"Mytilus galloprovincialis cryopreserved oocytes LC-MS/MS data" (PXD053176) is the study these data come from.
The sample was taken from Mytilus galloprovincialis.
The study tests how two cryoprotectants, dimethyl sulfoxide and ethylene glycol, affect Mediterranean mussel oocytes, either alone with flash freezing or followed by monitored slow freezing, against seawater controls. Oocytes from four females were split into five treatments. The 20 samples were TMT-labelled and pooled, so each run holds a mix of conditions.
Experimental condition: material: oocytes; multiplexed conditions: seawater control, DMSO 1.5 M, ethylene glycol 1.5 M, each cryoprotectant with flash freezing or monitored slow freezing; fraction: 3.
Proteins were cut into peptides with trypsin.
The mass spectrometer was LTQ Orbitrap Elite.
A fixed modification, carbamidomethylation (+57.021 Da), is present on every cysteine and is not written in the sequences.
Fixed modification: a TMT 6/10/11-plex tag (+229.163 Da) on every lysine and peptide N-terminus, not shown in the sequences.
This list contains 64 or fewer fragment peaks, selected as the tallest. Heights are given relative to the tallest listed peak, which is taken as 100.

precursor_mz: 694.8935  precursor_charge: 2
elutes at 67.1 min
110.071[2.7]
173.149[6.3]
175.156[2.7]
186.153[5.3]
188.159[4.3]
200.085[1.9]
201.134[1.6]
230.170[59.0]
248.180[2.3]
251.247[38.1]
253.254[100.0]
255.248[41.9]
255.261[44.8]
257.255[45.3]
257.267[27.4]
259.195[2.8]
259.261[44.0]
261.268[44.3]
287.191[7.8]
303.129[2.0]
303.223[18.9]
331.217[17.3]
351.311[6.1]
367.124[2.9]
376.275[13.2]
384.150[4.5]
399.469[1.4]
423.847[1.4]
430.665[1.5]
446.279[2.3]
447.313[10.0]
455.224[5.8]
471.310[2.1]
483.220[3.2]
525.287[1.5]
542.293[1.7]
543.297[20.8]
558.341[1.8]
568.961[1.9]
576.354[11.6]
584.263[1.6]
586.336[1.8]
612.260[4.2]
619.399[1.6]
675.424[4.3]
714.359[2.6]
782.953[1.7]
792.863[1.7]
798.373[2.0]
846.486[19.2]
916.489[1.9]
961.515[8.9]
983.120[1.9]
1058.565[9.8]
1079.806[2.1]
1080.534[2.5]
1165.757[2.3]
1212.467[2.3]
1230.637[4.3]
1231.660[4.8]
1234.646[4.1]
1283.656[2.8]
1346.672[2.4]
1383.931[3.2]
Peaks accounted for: cleaved tag (230.170); a1+ (303.223); b1+ (331.217); y1+ (376.275); y2+ (447.313); b3-H2O+ (525.287); b3+ (543.297); y3-H2O+ (558.341); y3+ (576.354); y4+ (675.424); b5+ (714.359); y6+ (846.486); y7+ (961.515); y8+ (1058.565)
Peptide call: TPN[Deamidated]GNVEAK [very strong]
Modifications: deamidation on N3; Calculated mass: 1387.7713 Da; Share of listed intensity explained: 28%; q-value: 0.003; From protein: Metastasis-associated protein MTA (MGAL_10B092860, A0A8B6DSR0); Protein positions: 33-41; Species: Mytilus galloprovincialis; Stretches of unproven order: G4-N5